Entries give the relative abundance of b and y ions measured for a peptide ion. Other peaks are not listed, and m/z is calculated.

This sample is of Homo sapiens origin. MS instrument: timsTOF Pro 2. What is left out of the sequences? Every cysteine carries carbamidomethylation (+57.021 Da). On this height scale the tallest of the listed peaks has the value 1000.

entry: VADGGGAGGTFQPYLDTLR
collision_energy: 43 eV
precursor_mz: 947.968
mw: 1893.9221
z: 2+
mz_values: [286.140, 389.251, 400.183, 457.204, 504.278, 528.241, 585.263, 617.362, 642.284, 743.332, 780.425, 877.478, 890.400, 1005.536, 1018.459, 1115.512, 1152.605, 1253.652, 1310.674, 1367.695, 1438.733, 1495.754, 1506.686, 1609.797]
intensity_values: [194, 357, 243, 350, 392, 566, 316, 236, 354, 316, 243, 1000, 357, 308, 259, 190, 643, 186, 171, 300, 224, 259, 205, 156]
annotation: ["b3", "y3", "b5", "b6", "y4", "b7", "b8", "y5", "b9", "b10", "y6", "y7", "b11", "y8", "b12", "b13", "y9", "y10", "y11", "y12", "y13", "y14", "b16", "y16"]

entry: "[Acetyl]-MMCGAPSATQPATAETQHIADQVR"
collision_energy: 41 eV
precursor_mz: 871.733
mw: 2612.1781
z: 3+
mz_values: [305.099, 402.246, 465.129, 522.151, 588.310, 593.188, 634.323, 684.847, 701.394, 768.892, 832.921, 838.453, 883.445, 918.964, 962.480, 966.512, 1011.006, 1046.525, 1067.559, 1075.035, 1155.051, 1196.602, 1267.639, 1368.687, 1536.776]
intensity_values: [220, 246, 351, 372, 92, 667, 272, 309, 194, 246, 149, 223, 301, 194, 207, 154, 1000, 152, 118, 377, 191, 118, 152, 131, 144]
annotation: ["b2", "y3", "b3", "b4", "y5", "b5", "y11^2+", "y12^2+", "y6", "y14^2+", "y15^2+", "y7", "y16^2+", "y17^2+", "y18^2+", "y8", "y19^2+", "y20^2+", "y9", "y21^2+", "y22^2+", "y10", "y11", "y12", "y14"]

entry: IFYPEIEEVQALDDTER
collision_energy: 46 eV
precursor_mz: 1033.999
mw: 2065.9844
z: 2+
mz_values: [261.160, 304.162, 405.209, 424.223, 520.236, 521.276, 635.263, 650.318, 748.347, 763.403, 819.384, 892.445, 947.443, 1021.488, 1046.511, 1120.556, 1175.554, 1248.615, 1304.596, 1319.652, 1417.681, 1546.723, 1547.763, 1643.776]
intensity_values: [805, 195, 311, 1000, 550, 482, 402, 279, 366, 526, 657, 474, 833, 315, 303, 486, 386, 191, 191, 179, 167, 143, 124, 283]
annotation: ["b2", "y2", "y3", "b3", "y4", "b4", "y5", "b5", "y6", "b6", "y7", "b7", "y8", "b8", "y9", "b9", "y10", "b10", "y11", "b11", "y12", "y13", "b13", "y14"]

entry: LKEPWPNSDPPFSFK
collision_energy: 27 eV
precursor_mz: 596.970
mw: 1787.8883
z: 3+
mz_values: [234.644, 327.684, 361.697, 371.229, 376.211, 419.211, 433.232, 476.748, 534.261, 568.275, 582.788, 625.334, 654.361, 709.841, 722.387, 751.414, 774.362, 821.899, 837.414, 838.409, 865.457, 924.446, 952.489, 1038.489, 1067.516, 1135.542]
intensity_values: [31, 411, 1000, 397, 517, 346, 387, 319, 428, 319, 493, 185, 695, 178, 688, 75, 319, 240, 253, 353, 229, 370, 178, 158, 384, 168]
annotation: ["b4^2+", "b5^2+", "y6^2+", "b3", "b6^2+", "y7^2+", "b7^2+", "b8^2+", "b9^2+", "y10^2+", "b10^2+", "y5", "b5", "y12^2+", "y6", "b6", "y13^2+", "b14^2+", "y7", "y14^2+", "b7", "y8", "b8", "y9", "b9", "y10"]

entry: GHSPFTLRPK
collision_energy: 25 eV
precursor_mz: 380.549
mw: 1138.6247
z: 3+
mz_values: [282.120, 379.172, 400.267, 513.351, 526.241, 614.398, 761.467]
intensity_values: [531, 903, 487, 1000, 779, 611, 575]
annotation: ["b3", "b4", "y3", "y4", "b5", "y5", "y6"]

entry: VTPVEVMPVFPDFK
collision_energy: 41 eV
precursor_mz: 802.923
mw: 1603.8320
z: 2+
mz_values: [294.181, 298.176, 397.245, 409.208, 506.261, 526.287, 625.356, 653.329, 752.398, 756.396, 849.451, 853.449, 952.517, 980.491, 1079.559, 1208.602, 1307.670, 1404.723]
intensity_values: [242, 168, 161, 115, 346, 281, 431, 286, 212, 302, 1000, 207, 175, 608, 353, 207, 205, 25]
annotation: ["y2", "b3", "b4", "y3", "y4", "b5", "b6", "y5", "y6", "b7", "y7", "b8", "b9", "y8", "y9", "y10", "y11", "y12"]

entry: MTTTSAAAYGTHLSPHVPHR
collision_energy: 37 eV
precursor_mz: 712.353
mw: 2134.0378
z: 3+
mz_values: [409.231, 471.767, 508.299, 619.331, 645.358, 700.863, 736.381, 742.411, 771.900, 807.418, 829.443, 850.934, 898.398, 901.458, 942.527, 951.982, 1002.506, 1079.586, 1193.526, 1237.655]
intensity_values: [1000, 500, 298, 354, 414, 495, 500, 323, 571, 505, 626, 424, 252, 520, 475, 379, 338, 252, 258, 207]
annotation: ["y3", "y8^2+", "y4", "y11^2+", "y5", "y12^2+", "y13^2+", "y6", "y14^2+", "y15^2+", "y7", "y16^2+", "b9", "y17^2+", "y8", "y18^2+", "y19^2+", "y9", "b12", "y11"]

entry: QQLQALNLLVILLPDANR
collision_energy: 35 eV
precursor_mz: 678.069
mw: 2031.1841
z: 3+
mz_values: [572.279, 685.363, 796.431, 1010.599, 1022.599]
intensity_values: [726, 631, 600, 758, 1000]
annotation: ["y5", "y6", "b7", "y9", "b9"]

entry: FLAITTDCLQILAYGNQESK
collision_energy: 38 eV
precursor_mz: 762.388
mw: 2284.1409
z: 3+
mz_values: [234.145, 261.160, 332.197, 363.187, 413.190, 445.281, 448.709, 491.246, 546.329, 605.289, 625.822, 647.376, 662.310, 762.380, 762.403, 825.374, 896.411, 920.941, 922.434, 1009.495, 1035.518, 1122.579, 1163.577, 1250.638, 1276.661, 1363.722]
intensity_values: [119, 287, 159, 133, 312, 259, 152, 151, 252, 149, 123, 250, 1000, 135, 158, 464, 697, 152, 254, 327, 156, 249, 117, 16, 142, 84]
annotation: ["y2", "b2", "b3", "y3", "y7^2+", "b4", "y8^2+", "y4", "b5", "y5", "y11^2+", "b6", "y6", "y13^2+", "b7", "y7", "y8", "y16^2+", "b8", "y9", "b9", "y10", "b10", "y11", "b11", "y12"]

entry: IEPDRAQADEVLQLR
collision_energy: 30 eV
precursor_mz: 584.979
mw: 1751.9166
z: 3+
mz_values: [243.134, 416.262, 529.346, 611.315, 612.796, 628.414, 649.862, 707.376, 755.902, 757.457, 810.410, 820.424, 881.448, 943.521]
intensity_values: [263, 119, 138, 93, 114, 101, 169, 149, 1000, 109, 81, 156, 81, 91]
annotation: ["b2", "y3", "y4", "b5", "b11^2+", "y5", "y11^2+", "y12^2+", "y13^2+", "y6", "b7", "y14^2+", "b8", "y8"]

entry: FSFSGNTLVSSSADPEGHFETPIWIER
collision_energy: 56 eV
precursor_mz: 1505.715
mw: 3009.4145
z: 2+
mz_values: [603.325, 741.320, 813.462, 914.509, 1043.552, 1400.633]
intensity_values: [595, 1000, 919, 577, 406, 180]
annotation: ["y4", "b7", "y6", "y7", "y8", "b14"]

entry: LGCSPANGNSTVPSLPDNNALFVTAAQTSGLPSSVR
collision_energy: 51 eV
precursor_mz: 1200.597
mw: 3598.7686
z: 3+
mz_values: [361.219, 448.251, 545.304, 700.308, 715.410, 802.442, 1031.548, 1059.452, 1102.585, 1158.521, 1173.622, 1221.635, 1373.738, 1455.690, 1520.807]
intensity_values: [832, 204, 567, 469, 504, 283, 690, 549, 345, 1000, 531, 336, 186, 89, 567]
annotation: ["y3", "y4", "y5", "b7", "y7", "y8", "y10", "b11", "y11", "b12", "y12", "y24^2+", "y14", "b15", "y15"]